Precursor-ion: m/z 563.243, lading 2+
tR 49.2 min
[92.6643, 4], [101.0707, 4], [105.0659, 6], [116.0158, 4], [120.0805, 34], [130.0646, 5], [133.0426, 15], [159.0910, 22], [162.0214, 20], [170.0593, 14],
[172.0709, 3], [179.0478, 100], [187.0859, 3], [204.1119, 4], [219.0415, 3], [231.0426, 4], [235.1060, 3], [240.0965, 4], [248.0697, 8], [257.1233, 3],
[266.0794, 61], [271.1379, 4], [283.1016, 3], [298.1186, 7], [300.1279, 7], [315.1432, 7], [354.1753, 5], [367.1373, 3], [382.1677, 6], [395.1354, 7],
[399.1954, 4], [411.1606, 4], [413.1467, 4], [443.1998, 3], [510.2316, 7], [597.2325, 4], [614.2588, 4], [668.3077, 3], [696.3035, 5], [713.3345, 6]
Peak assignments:
179.0478 y1
266.0794 y2
413.1467 y3
315.1432 b2
443.1998 b3
614.2588 b5
713.3345 b6
248.0697 y2-H2O
395.1354 y3-H2O
298.1186 b2-NH3
597.2325 b5-NH3
696.3035 b6-NH3
172.0709 internal GN
235.1060 internal FS
257.1233 internal QQ
271.1379 internal GNV
300.1279 internal QGN
399.1954 internal QGNV
101.0707 Q immonium
120.0805 F immonium
133.0426 C(cam) immonium
159.0910 W immonium
Best match: WQQGNVFSC[Carbamidomethyl] - high, 99%
Mods: carbamidomethylation on C9; Chemical formula: C49H68N14O15S; Share of listed intensity explained: 75%; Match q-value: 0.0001; Measured neutral mass: 1124.471 Da; Cleavage: one end was not made by the enzyme

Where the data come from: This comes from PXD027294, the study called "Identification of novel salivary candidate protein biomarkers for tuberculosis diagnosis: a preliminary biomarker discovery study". Sample origin: Homo sapiens. Experimental condition: material: saliva. Cleavage enzyme: trypsin. Acquired on Q Exactive with HCD.